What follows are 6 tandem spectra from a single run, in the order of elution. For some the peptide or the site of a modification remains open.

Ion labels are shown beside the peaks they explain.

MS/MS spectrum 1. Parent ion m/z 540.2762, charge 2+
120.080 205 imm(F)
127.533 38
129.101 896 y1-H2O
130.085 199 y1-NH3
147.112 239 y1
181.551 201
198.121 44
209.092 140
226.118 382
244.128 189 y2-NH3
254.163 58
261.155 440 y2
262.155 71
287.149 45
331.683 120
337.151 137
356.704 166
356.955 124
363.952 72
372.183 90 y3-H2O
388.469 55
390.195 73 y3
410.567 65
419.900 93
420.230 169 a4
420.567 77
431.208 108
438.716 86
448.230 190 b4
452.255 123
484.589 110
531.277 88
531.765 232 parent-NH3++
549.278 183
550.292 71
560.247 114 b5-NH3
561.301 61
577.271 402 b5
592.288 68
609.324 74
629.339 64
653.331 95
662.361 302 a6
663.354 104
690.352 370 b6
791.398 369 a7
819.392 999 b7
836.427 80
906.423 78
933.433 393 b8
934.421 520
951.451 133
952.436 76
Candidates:
1. SGFREIENK: fairly confident, 90%
Modifications: none | Formula: C46H74N14O16 | Monoisotopic mass: 1078.5407 Da

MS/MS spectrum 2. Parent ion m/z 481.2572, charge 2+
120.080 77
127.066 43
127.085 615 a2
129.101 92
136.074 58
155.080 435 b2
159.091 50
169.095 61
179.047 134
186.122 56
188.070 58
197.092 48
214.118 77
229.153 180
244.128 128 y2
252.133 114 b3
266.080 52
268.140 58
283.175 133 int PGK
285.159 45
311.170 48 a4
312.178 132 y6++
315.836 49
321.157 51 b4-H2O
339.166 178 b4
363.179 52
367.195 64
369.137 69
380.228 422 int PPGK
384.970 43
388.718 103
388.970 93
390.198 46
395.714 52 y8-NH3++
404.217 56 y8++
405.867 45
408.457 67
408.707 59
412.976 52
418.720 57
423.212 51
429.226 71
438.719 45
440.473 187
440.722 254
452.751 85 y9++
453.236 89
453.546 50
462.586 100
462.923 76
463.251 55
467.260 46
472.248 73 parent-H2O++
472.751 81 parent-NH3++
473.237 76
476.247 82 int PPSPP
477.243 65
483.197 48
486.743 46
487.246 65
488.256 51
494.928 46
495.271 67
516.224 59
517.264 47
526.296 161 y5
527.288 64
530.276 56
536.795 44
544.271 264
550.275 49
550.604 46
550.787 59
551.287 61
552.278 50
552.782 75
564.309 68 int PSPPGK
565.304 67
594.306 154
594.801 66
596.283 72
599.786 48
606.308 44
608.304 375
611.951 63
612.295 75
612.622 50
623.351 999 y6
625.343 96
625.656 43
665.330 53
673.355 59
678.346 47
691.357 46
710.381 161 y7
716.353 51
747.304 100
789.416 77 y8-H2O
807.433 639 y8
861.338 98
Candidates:
1. GPPSPPGKPQ: fairly confident, 95%
Modifications: none | Formula: C43H68N12O13 | Monoisotopic mass: 960.5029 Da | From protein: Basic salivary proline-rich protein 2 (PRB2, P02812) | Protein positions: 49-58 | Organism: Homo sapiens

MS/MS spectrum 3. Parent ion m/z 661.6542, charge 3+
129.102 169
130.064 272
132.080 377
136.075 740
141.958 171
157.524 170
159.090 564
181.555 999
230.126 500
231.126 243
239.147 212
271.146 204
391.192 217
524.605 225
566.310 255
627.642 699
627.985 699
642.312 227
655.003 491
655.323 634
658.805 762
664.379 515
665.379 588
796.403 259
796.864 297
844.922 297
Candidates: no reliable match

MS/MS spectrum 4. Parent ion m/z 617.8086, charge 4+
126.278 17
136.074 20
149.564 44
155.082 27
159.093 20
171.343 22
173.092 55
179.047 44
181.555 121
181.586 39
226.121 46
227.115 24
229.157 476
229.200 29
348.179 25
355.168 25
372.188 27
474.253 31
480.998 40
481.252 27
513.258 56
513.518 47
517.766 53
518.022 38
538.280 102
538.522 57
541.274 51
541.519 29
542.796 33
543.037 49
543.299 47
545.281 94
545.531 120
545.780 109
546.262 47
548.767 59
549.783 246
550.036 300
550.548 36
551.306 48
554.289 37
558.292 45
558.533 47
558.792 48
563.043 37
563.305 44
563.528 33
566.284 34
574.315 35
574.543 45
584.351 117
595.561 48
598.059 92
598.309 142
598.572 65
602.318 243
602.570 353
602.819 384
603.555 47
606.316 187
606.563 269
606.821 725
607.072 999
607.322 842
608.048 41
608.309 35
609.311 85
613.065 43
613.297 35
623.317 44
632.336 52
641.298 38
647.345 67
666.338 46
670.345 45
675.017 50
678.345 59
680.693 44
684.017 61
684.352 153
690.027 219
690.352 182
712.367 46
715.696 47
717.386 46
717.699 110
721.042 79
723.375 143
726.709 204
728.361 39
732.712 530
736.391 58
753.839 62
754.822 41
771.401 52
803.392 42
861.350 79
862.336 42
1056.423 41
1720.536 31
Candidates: no reliable match

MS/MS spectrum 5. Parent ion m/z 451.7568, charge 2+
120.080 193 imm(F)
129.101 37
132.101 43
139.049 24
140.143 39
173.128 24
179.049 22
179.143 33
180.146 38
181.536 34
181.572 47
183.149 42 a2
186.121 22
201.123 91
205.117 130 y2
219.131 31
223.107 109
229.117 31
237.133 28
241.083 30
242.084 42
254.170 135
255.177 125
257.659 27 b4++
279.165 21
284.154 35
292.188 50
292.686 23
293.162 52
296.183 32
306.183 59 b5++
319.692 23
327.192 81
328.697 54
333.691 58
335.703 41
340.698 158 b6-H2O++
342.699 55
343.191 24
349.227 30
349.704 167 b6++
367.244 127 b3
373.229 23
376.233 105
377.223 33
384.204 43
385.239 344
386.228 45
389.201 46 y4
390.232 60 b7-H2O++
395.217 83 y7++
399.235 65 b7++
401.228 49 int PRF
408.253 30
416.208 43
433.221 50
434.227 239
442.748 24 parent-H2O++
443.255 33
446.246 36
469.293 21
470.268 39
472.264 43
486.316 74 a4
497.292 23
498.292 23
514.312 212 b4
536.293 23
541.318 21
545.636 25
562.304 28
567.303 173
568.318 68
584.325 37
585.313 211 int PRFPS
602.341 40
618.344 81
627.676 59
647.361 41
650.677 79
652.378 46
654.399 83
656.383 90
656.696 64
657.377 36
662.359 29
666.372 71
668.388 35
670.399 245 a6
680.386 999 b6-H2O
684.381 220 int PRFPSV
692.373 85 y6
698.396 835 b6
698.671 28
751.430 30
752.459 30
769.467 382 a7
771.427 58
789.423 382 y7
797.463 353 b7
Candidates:
1. LPRFPSVS: fairly confident, 95%
Modifications: none | Formula: C42H67N11O11 | Monoisotopic mass: 901.5022 Da | From protein: Proline-rich protein 4 (PRR4, Q16378) | Protein positions: 104-111 | Organism: Homo sapiens

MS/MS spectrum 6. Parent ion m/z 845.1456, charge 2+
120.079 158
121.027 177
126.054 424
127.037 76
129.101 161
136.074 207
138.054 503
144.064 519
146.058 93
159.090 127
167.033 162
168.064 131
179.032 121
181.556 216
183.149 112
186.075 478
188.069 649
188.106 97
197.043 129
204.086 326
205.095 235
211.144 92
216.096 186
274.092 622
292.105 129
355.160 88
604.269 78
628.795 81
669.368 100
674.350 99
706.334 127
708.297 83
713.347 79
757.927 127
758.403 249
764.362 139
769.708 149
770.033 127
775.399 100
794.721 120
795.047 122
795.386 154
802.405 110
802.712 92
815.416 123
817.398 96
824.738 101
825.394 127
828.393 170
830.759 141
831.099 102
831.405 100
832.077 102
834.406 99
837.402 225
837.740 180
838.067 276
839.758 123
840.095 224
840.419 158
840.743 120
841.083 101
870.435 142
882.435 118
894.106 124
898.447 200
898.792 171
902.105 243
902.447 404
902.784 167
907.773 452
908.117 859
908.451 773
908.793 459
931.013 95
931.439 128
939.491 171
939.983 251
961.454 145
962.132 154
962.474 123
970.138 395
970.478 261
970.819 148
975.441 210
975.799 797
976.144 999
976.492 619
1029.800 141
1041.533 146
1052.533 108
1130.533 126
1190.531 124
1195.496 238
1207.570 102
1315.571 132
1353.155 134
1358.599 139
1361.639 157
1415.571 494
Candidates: no confident match

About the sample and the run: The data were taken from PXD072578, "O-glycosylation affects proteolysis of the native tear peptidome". Sample organism: Homo sapiens. Endogenous (native) tear fluid peptides were profiled to characterise circulating O-glycopeptides and how O-glycan proximity affects proteolytic cleavage. Tear fluid from two individual donors and one pooled sample was analysed label-free without enzymatic digestion. The sample: material: tear fluid; extract: endogenous peptides (10 kDa filtrate). No protease was used to prepare these peptides. Fragmentation by HCD; spectra measured on Orbitrap Eclipse.